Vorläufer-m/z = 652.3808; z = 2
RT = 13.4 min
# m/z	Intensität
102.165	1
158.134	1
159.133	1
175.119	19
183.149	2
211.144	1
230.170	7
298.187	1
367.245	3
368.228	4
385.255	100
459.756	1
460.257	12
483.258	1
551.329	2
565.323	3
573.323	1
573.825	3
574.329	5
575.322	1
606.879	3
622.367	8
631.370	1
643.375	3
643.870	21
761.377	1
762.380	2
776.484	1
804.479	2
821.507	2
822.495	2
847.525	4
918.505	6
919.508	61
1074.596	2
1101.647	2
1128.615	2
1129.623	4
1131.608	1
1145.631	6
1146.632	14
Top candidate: (tmt)-GC(cam)K(tmt)DPIR 75%
Assigned peaks: y1 (175.119), y3 (385.255), b3 (804.479), b4 (919.508), b4^2 (460.257), b6^2 (565.323), y3-18 (367.245), y3-17 (368.228), y4-17 (483.258), a3 (776.484), precursor-18^2 (643.375), precursor-17^2 (643.870), internal PI-28 (183.149), internal PI (211.144), whole tag (230.170)

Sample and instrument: Sample source (organism): Arabidopsis thaliana. The sample: material: seedling. Digested with trypsin. Peptides were fragmented with HCD and the spectra were recorded on Q Exactive.